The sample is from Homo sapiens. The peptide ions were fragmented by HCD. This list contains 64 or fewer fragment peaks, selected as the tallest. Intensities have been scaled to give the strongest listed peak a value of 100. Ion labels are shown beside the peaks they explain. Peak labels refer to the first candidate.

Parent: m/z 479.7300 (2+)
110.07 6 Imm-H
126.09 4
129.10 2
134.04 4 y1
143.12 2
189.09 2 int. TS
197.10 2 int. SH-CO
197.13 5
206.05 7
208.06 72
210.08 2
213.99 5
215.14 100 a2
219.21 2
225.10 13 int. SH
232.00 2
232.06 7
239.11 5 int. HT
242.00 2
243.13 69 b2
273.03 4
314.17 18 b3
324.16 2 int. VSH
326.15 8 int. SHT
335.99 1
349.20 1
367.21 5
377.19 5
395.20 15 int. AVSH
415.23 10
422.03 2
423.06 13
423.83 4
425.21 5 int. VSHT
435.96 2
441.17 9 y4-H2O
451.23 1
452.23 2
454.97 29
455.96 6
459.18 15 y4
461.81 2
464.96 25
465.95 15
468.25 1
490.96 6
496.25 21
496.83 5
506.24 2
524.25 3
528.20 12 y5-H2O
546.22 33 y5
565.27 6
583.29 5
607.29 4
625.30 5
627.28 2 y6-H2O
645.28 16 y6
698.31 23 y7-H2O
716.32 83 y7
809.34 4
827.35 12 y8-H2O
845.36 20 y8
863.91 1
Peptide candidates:
  LEAVSHTSD (fairly confident, 90%)
Modifications: none
Calculated mass: 957.4403 Da
Error: +5.3 ppm
Matched intensity: 61%
Bonds covered: 6 of 8
Protein: Adenylyl cyclase-associated protein 1 (CAP1, Q01518)
Protein positions: 18-26
Species: Homo sapiens
Precursor neutral mass: 957.445 Da